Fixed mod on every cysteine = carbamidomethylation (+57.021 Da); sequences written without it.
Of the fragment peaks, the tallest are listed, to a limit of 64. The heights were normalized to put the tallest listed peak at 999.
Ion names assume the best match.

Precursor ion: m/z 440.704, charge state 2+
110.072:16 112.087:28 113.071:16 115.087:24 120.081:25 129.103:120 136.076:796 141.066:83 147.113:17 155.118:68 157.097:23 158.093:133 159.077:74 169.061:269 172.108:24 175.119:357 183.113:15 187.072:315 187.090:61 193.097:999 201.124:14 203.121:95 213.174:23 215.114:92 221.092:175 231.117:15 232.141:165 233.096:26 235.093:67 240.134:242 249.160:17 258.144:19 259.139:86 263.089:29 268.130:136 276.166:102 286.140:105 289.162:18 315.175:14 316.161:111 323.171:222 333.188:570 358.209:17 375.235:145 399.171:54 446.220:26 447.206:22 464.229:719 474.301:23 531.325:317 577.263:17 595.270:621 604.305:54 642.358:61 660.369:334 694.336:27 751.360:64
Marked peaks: immonium R-NH3 112.087; int(GV-CO) 129.103; int(GV) 157.097; y1-NH3 158.093; a2 159.077; b2-H2O 169.061; y1 175.119; b2 187.072; int(VM-CO) 203.121; y2-NH3 215.114; int(VM) 231.117; y2 232.141; int(MT) 233.096; int(MM-CO) 235.093; a3 258.144; int(MM) 263.089; b3-H2O 268.130; b3 286.140; y3-H2O 315.175; y3-NH3 316.161; y3 333.188; b4-H2O 399.171; y4-H2O 446.220; y4-NH3 447.206; y4 464.229; y5-H2O 577.263; y5 595.270; y6 694.336; y7 751.360
ID: EGVMMTGR
Est. probability: 99%
PTMs: none
Molecular formula: C34H61N11O12S2
Monoisotopic mass: 879.3943 Da
Intensity explained: 52%
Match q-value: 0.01
Neutral mass: 879.393 Da
Termini: one end was not made by the enzyme
Order taken from the database: none

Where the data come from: Cleaved with trypsin. Instrument | Q Exactive.